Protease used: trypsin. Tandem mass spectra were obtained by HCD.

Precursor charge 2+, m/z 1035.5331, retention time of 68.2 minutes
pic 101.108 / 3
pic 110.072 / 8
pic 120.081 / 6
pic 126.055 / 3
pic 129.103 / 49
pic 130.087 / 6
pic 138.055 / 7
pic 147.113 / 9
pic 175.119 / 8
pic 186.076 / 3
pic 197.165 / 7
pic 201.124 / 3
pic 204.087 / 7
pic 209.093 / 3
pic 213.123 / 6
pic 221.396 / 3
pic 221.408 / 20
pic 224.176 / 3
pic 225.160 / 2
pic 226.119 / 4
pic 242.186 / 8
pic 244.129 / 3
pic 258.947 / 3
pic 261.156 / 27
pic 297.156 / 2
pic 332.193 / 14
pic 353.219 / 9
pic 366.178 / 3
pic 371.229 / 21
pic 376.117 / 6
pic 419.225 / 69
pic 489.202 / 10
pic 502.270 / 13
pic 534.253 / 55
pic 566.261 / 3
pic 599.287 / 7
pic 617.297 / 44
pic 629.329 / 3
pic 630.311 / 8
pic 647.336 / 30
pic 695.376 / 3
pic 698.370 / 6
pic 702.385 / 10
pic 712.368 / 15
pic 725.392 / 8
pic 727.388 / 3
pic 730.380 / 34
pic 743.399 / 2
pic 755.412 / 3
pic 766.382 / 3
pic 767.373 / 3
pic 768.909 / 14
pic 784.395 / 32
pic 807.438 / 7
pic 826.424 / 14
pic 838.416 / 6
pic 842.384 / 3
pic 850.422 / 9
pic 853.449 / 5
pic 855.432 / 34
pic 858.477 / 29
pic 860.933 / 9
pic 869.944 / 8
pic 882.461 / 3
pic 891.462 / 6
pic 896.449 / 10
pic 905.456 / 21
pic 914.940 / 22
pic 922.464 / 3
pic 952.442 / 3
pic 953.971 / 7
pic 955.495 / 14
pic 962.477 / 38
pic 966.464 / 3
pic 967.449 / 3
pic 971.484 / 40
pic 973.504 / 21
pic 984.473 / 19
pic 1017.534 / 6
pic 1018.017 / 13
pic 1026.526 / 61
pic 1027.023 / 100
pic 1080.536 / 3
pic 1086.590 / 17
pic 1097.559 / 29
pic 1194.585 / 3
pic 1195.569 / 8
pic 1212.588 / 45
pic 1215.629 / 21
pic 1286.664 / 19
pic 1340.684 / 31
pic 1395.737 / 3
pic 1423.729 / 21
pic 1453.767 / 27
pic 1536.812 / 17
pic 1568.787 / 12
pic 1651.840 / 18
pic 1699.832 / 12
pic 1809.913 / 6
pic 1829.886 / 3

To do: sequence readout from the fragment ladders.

In neutral form, the 2+ precursor at m/z 1035.5331 has a mass of 2069.052 Da.

y series, read from the C-terminus, starting from water plus a proton (19.018):
y1 147.113: +128.095 = K
y2 261.156: +114.043 = N
y3 332.193: +71.037 = A
y4 419.225: +87.032 = S
y5 534.253: +115.028 = D
y6 647.336: +113.083 = L/I
y7 784.395: +137.059 = H
y8 855.432: +71.037 = A
y9 984.473: +129.041 = E
y10 1097.559: +113.086 = L/I
y11 1212.588: +115.029 = D
y12 1340.684: +128.096 = K
y13 1453.767: +113.083 = L/I
y14 1568.787: +115.020 = D
y15 1699.832: +131.045 = M
Intact peptide (MH+) less the final y ion: 370.23 = a stretch that the mass alone does not identify

b series (read from the N-terminus; start 1.007, a proton):
b2 242.186: +241.179 = maybe K + L/I; order not shown
b3 371.229: +129.043 = E
b4 502.270: +131.041 = M
b5 617.297: +115.027 = D
b6 730.380: +113.083 = L/I
b7 858.477: +128.097 = K
b8 973.504: +115.027 = D
b9 1086.590: +113.086 = L/I
b10 1215.629: +129.039 = E
b11 1286.664: +71.035 = A
b12 1423.729: +137.065 = H
b13 1536.812: +113.083 = L/I
b14 1651.840: +115.028 = D
b16 1809.913: +158.073 = maybe A + S, or G + T; order not shown
How far from the last b ion to MH+ minus water? 242.14 = maybe E + L/I, or K + N; order not shown

That gives {241.179}EMDLKDLEAHLDSANK; these steps do not settle the rest. L stands for leucine or isoleucine, which have the same mass.

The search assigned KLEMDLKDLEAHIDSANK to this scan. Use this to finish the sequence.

KL accounts for the 241.179 gap (calc. 241.179).
Calculated mass 2069.046 Da; observed 2069.052 Da.

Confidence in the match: 99%
Peak annotations:
m/z 101.108: a1
m/z 110.072: imm H
m/z 129.103: y1-18
m/z 130.087: y1-17
m/z 147.113: y1
m/z 224.176: b2-18
m/z 225.160: b2-17
m/z 242.186: b2
m/z 244.129: y2-17
m/z 261.156: y2
m/z 332.193: y3
m/z 353.219: b3-18
m/z 366.178: int(HID)
m/z 371.229: b3
m/z 376.117: int(EMD)
m/z 419.225: y4
m/z 489.202: int(LEMD)
m/z 502.270: b4
m/z 534.253: y5
m/z 599.287: b5-18
m/z 617.297: b5
m/z 629.329: y6-18
m/z 630.311: y6-17
m/z 647.336: y6
m/z 702.385: a6
m/z 712.368: b12^2+
m/z 727.388: y13^2+
m/z 730.380: b6
m/z 766.382: y7-18
m/z 767.373: y7-17
m/z 768.909: b13^2+
m/z 784.395: y7
m/z 826.424: b14^2+
m/z 850.422: y15^2+
m/z 855.432: y8
m/z 858.477: b7
m/z 860.933: b15-18^2+
m/z 869.944: b15^2+
m/z 896.449: b16-18^2+
m/z 905.456: b16^2+
m/z 914.940: y16^2+
m/z 953.971: b17-17^2+
m/z 955.495: b8-18
m/z 962.477: b17^2+
m/z 966.464: y9-18
m/z 967.449: y9-17
m/z 971.484: y17^2+
m/z 973.504: b8
m/z 984.473: y9
m/z 1026.526: prec-18^2+
m/z 1027.023: prec-17^2+
m/z 1080.536: y10-17
m/z 1086.590: b9
m/z 1097.559: y10
m/z 1194.585: y11-18
m/z 1195.569: y11-17
m/z 1212.588: y11
m/z 1215.629: b10
m/z 1286.664: b11
m/z 1340.684: y12
m/z 1395.737: a12
m/z 1423.729: b12
m/z 1453.767: y13
m/z 1536.812: b13
m/z 1568.787: y14
m/z 1651.840: b14
m/z 1699.832: y15
m/z 1809.913: b16